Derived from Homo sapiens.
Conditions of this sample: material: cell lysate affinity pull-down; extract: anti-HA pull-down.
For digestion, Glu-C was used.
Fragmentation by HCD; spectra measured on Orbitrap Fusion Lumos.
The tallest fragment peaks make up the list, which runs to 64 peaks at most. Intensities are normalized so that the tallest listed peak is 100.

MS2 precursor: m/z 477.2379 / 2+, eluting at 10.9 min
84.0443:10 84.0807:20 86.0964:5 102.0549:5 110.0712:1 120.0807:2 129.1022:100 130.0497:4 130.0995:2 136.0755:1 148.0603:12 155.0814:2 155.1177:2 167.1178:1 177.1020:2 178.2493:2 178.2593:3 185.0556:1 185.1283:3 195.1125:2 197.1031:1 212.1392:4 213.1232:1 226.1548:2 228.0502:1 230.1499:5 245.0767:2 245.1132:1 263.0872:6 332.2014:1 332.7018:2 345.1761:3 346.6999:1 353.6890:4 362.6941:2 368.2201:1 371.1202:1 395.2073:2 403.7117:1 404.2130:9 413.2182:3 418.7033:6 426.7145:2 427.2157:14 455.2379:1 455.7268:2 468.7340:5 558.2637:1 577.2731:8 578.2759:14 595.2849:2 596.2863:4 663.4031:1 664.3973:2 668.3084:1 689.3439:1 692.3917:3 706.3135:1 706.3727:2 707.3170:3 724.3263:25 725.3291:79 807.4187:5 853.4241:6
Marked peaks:
* 84.0443 = imm. E-18
* 84.0807 = imm. K-17
* 102.0549 = imm. E
* 120.0807 = imm. F
* 130.0497 = y1-18
* 148.0603 = y1
* 212.1392 = b2-18
* 213.1232 = b2-17
* 230.1499 = b2
* 245.0767 = y2-18
* 263.0872 = y2
* 403.7117 = b7(2+)
* 426.7145 = y7(2+)
* 706.3135 = y6-18
* 724.3263 = y6
Likeliest peptide: TKGRTFDE, 0.99
Monoisotopic mass: 952.4614 Da | Precursor error: -0.2 ppm | Matched intensity: 24% | From protein: Solute carrier family 2, facilitated glucose transporter member 1 (SLC2A1, P11166) | Location: 455-462